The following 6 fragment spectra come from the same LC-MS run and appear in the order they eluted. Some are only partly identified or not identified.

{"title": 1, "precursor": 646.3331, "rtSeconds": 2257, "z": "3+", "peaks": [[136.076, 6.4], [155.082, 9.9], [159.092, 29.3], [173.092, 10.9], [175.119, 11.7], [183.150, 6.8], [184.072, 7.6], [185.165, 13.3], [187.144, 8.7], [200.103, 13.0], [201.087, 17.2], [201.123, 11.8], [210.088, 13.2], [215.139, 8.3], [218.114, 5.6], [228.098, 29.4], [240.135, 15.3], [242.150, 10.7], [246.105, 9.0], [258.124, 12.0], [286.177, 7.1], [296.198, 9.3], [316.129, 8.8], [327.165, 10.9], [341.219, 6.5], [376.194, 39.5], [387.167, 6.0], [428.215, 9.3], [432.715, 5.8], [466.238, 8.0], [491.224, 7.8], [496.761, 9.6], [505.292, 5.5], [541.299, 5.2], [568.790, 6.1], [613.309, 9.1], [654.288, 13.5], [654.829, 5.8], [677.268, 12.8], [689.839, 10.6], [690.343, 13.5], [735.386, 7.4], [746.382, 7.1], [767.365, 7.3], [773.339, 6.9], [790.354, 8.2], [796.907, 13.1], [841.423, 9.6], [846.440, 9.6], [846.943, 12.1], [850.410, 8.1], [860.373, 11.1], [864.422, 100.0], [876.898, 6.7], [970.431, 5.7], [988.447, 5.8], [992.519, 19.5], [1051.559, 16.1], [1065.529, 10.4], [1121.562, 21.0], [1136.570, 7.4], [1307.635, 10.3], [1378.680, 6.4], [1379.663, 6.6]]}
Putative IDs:
  [+57.0215]-STVTLAWEKPLYDGGSR 0.70
Peak labels: 175.119 y1, 376.194 y4, 491.224 y5, 654.288 y6, 767.365 y7, 864.422 y8, 432.715 y8^2, 992.519 y9, 496.761 y9^2, 1121.562 y10, 1307.635 y11, 1378.680 y12, 689.839 y12^2, 746.382 y13^2, 796.907 y14^2, 846.440 y15^2, 246.105 b2, 228.098 b2-18, 327.165 b3-18, 428.215 b4-18, 541.299 b5-18, 218.114 a2, 187.144 int(TL-28), 201.123 int(TV), 215.139 int(TL), 258.124 int(AW), 286.177 int(TLA), 316.129 int(WE), 387.167 int(AWE), 136.076 immonium Y, 159.092 immonium W, 690.343 y12^2 M+1, 846.943 y15^2 M+1

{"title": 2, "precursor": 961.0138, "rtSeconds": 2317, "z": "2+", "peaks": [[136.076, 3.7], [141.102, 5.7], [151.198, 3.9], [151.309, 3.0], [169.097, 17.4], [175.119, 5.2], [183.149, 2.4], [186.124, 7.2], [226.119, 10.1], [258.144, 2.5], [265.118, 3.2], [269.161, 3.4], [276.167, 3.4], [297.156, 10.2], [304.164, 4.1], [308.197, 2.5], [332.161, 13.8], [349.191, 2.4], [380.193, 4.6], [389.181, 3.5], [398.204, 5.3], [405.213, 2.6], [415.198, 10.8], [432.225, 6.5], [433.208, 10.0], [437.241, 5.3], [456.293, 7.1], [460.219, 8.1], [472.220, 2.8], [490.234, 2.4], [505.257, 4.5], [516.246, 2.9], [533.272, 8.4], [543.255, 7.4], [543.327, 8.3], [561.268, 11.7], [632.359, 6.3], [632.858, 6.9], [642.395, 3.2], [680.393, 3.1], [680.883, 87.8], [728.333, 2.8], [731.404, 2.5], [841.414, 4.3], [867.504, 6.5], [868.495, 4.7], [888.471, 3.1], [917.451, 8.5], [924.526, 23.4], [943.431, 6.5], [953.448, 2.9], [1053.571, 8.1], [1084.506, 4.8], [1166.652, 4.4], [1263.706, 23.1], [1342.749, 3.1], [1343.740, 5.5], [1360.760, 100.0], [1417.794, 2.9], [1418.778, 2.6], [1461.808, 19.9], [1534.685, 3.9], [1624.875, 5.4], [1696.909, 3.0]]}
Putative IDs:
  GAPAYTPPLQ[+0.9840]GPQVSPLAR 0.99
Formula: C87H137N23O26 | Cleavages seen: 13 of 18 | Order not shown by the fragments: G1-P3, P12-Q13, P16-A18
Peak labels: 175.119 y1, 456.293 y4, 543.327 y5, 642.395 y6, 867.504 y8, 924.526 y9, 1053.571 y10, 1166.652 y11, 1263.706 y12, 632.359 y12^2, 1360.760 y13, 680.883 y13^2, 1461.808 y14, 731.404 y14^2, 1624.875 y15, 226.119 b3, 297.156 b4, 460.219 b5, 561.268 b6, 1342.749 y13-18, 1343.740 y13-17, 888.471 y17-17^2, 543.255 b6-18, 269.161 a4, 432.225 a5, 533.272 a6, 141.102 int(AP-28), 169.097 int(AP), 265.118 int(YT), 308.197 int(PPL), 332.161 int(PAY), 433.208 int(PAYT), 437.241 int(PPLQ[+0.9840]), 136.076 immonium Y, 632.858 y12^2 M+1

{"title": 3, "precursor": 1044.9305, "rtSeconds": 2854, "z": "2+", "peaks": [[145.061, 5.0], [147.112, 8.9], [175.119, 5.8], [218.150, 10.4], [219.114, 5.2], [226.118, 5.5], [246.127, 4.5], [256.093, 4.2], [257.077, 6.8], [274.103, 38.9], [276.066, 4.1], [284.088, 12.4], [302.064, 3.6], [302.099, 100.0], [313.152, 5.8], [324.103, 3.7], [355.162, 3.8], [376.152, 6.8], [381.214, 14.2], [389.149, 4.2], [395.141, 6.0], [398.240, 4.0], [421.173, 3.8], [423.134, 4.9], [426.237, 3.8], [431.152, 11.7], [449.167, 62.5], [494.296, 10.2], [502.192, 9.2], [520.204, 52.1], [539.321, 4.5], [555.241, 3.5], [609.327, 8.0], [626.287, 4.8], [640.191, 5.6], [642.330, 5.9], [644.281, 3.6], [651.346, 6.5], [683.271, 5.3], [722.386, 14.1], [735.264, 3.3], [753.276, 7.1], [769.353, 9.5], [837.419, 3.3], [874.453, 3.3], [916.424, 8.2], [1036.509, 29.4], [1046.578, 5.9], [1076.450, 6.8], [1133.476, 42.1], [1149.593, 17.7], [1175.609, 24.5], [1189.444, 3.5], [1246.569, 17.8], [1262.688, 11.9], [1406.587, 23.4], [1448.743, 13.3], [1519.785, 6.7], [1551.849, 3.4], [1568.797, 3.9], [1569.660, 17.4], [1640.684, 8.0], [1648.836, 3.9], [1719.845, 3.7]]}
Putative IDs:
  [+57.0215]-DEFAYC[+57.0215]LGC[+57.0215]FC[+57.0215]DLYAK 0.65
  DE[+57.0215]FAYC[+57.0215]LGC[+57.0215]FC[+57.0215]DLYAK 0.05
Peak labels (first sequence): 147.112 y1, 218.150 y2, 381.214 y3, 494.296 y4, 609.327 y5, 769.353 y6, 916.424 y7, 1076.450 y8, 1133.476 y9, 1246.569 y10, 1406.587 y11, 1569.660 y12, 1640.684 y13, 302.099 b2, 449.167 b3, 520.204 b4, 683.271 b5, 284.088 b2-18, 431.152 b3-18, 502.192 b4-18, 145.061 a1, 274.103 a2, 421.173 a3, 219.114 int(FA), 276.066 int(C[+57.0215]D), 324.103 int(YC[+57.0215]), 389.149 int(C[+57.0215]DL), 395.141 int(AYC[+57.0215]), 423.134 int(FC[+57.0215]D)

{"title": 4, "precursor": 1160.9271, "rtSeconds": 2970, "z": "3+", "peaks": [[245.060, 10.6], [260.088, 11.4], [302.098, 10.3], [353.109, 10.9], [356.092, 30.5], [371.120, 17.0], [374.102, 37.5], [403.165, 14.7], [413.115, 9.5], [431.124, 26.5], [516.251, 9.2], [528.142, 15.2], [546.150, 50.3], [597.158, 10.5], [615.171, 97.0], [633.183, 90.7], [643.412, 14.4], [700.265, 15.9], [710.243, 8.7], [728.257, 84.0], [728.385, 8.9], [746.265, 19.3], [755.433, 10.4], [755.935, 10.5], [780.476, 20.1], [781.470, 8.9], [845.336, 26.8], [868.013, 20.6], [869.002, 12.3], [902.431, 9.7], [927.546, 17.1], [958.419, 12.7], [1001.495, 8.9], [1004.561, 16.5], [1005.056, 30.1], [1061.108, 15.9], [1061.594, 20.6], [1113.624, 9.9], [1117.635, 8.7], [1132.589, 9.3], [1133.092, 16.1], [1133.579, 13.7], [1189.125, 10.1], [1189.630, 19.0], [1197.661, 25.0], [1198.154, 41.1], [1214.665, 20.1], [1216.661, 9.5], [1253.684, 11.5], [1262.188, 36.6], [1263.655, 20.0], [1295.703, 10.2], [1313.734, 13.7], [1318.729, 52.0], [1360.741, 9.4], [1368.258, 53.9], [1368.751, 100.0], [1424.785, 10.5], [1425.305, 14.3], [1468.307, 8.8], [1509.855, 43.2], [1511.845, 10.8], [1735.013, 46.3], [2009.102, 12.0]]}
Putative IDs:
  C[+39.9949]TEGDSIVLEC[+57.0215]LLSGEPKPVVTWFHNGVLLK 0.75
Peak labels: 643.412 y6, 780.476 y7, 927.546 y8, 1113.624 y9, 1214.665 y10, 1313.734 y11, 1509.855 y13, 755.433 y13^2, 1735.013 y15, 868.013 y15^2, 1004.561 y18^2, 1061.108 y19^2, 1117.635 y20^2, 1197.661 y21^2, 1262.188 y22^2, 1318.729 y23^2, 1368.258 y24^2, 1424.785 y25^2, 1468.307 y26^2, 245.060 b2, 374.102 b3, 431.124 b4, 546.150 b5, 633.183 b6, 746.265 b7, 845.336 b8, 958.419 b9, 1295.703 y11-18, 1189.125 y21-17^2, 1253.684 y22-17^2, 356.092 b3-18, 413.115 b4-18, 528.142 b5-18, 615.171 b6-18, 728.257 b7-18, 260.088 int(GDS), 302.098 int(EGD), 403.165 int(LEC[+57.0215]), 516.251 int(LEC[+57.0215]L), 755.935 y13^2 M+1, 1005.056 y18^2 M+1, 1189.630 y21-17^2 M+1, 1198.154 y21^2 M+1, 1368.751 y24^2 M+1

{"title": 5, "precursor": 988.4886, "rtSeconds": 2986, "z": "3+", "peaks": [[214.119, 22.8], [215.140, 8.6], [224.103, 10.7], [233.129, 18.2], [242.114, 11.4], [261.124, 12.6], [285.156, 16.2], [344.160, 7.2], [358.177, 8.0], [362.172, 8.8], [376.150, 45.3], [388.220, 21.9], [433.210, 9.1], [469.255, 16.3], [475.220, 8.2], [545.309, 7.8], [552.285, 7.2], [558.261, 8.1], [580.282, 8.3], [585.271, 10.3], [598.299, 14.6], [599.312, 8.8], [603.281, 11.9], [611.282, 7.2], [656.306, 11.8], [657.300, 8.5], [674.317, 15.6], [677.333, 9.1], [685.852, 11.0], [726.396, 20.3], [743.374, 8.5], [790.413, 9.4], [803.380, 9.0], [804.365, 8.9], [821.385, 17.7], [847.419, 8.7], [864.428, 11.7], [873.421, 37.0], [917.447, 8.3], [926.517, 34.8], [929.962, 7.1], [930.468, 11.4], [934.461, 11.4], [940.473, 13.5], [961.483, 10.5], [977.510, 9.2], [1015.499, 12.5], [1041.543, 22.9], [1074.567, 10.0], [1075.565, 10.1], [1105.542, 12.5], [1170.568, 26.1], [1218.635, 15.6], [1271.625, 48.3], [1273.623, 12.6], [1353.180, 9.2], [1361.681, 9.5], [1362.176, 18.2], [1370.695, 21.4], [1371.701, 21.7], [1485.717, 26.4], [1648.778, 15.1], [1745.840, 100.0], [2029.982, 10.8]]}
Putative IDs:
  [+57.0215]-SPPYTAFLGNLPYDVTEDSIKEFFR 0.70
Peak labels: 469.255 y3, 598.299 y4, 726.396 y5, 926.517 y7, 1041.543 y8, 1170.568 y9, 1271.625 y10, 1370.695 y11, 685.852 y11^2, 1485.717 y12, 743.374 y12^2, 1648.778 y13, 1745.840 y14, 873.421 y14^2, 929.962 y15^2, 2029.982 y17, 1015.499 y17^2, 1361.681 y23^2, 940.473 y24^3, 242.114 b2, 603.281 b5, 674.317 b6, 821.385 b7, 934.461 b8, 1105.542 b10, 1218.635 b11, 580.282 y4-18, 677.333 y11-17^2, 864.428 y14-18^2, 1353.180 y23-17^2, 224.103 b2-18, 585.271 b5-18, 656.306 b6-18, 803.380 b7-18, 214.119 a2, 233.129 int(PY-28), 261.124 int(PY), 285.156 int(LGN), 344.160 int(PYT-18), 358.177 int(PPY), 362.172 int(PYT), 376.150 int(PYD), 433.210 int(PYTA), 475.220 int(PYDV), 552.285 int(KEFF), 930.468 y15^2 M+1, 1362.176 y23^2 M+1, 1371.701 y11 M+1

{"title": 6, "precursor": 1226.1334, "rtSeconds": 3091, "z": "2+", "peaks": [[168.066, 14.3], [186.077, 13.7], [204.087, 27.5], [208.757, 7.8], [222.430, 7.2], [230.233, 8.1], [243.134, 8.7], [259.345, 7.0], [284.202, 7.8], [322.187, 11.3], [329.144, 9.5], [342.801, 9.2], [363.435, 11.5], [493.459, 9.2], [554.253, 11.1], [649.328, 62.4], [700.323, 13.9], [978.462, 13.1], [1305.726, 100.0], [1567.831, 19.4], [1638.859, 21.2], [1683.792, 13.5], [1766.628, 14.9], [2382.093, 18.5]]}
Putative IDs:
  QAELEEIAFDPSLVFIPTEFR 0.90
Formula: C114H171N25O35 | Cleavages seen: 7 of 20 | Order not shown by the fragments: Q1-E3, L4-E6, F9-D10, P11-I16, P17-E19, F20-R21
Peak labels: 322.187 y2, 649.328 y5, 1305.726 y11, 1567.831 y13, 1638.859 y14, 329.144 b3, 700.323 b6, 554.253 b5-17, 243.134 int(EL)

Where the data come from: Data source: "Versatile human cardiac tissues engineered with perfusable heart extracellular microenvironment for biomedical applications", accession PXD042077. The sample was prepared from Sus scrofa domesticus. Decellularized porcine heart extracellular matrix (HEM) hydrogel, used as a scaffold for engineered human cardiac tissues, was profiled by bottom-up proteomics. The design tests reproducibility across production batches from one donor (A#1–A#3) and across different donor hearts (A, B, C). Porcine hearts decellularized and processed to ECM hydrogel; bottom-up proteomics digestion; LC-MS/MS on Q Exactive HF. Sample conditions: material: decellularized heart extracellular matrix hydrogel. Digest: trypsin. MS/MS on Q Exactive HF, fragmentation by HCD.